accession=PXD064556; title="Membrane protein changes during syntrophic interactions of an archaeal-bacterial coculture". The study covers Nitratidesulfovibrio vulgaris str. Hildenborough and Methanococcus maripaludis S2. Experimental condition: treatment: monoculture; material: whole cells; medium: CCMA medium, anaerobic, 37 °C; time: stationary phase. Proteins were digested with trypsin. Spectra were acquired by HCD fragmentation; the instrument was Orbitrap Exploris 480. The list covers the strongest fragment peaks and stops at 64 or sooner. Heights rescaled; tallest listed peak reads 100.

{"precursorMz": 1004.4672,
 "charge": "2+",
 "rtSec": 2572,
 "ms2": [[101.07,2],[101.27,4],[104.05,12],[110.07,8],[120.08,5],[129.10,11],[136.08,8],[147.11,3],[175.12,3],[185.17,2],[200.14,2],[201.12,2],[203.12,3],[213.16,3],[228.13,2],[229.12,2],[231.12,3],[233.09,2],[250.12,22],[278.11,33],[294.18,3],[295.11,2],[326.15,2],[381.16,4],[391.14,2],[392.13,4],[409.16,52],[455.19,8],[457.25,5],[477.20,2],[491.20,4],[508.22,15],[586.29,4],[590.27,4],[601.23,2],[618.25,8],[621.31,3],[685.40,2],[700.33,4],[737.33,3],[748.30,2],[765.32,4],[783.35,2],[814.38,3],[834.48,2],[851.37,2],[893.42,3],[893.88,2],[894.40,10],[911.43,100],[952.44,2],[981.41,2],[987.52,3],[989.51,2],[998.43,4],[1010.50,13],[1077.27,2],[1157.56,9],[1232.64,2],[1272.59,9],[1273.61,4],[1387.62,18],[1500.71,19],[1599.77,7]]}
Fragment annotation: 104.05 (imm. M) | 120.08 (imm. F) | 129.10 (y1-H2O) | 136.08 (imm. Y) | 147.11 (y1) | 185.17 (internal-VL-CO) | 201.12 (internal-LD-CO) | 203.12 (internal-MV-CO) | 213.16 (internal-VL) | 229.12 (internal-LD) | 231.12 (internal-MV) | 250.12 (a2) | 278.11 (b2) | 294.18 (y2) | 295.11 (internal-YM) | 326.15 (internal-PNN) | 381.16 (a3) | 391.14 (b3-H2O) | 392.13 (b3-NH3) | 409.16 (b3) | 455.19 (internal-PNNE) | 457.25 (y3) | 477.20 (internal-DDFV) | 491.20 (b4-NH3) | 508.22 (b4) | 586.29 (y4) | 618.25 (internal-PNNEY) | 621.31 (b5) | 700.33 (y5) | 765.32 (internal-PNNEYF) | 814.38 (y6) | 851.37 (b7) | 893.42 (y7-H2O) | 894.40 (y7-NH3) | 911.43 (y7) | 981.41 (b8-NH3) | 998.43 (b8) | 1010.50 (y8) | 1157.56 (y9) | 1272.59 (y10) | 1387.62 (y11) | 1500.71 (y12) | 1599.77 (y13)
First choice: NYMVLDDFVPNNEYFK
Reliability: secure
Elemental formula: C93H130N20O28S
Mass error: +5.7 ppm
Intensity explained: 88%
From protein: Isoleucine--tRNA ligase (ileS, Q6LX78)
Residues: 661-676
Taxon: Methanococcus maripaludis
Measured neutral mass: 2006.920 Da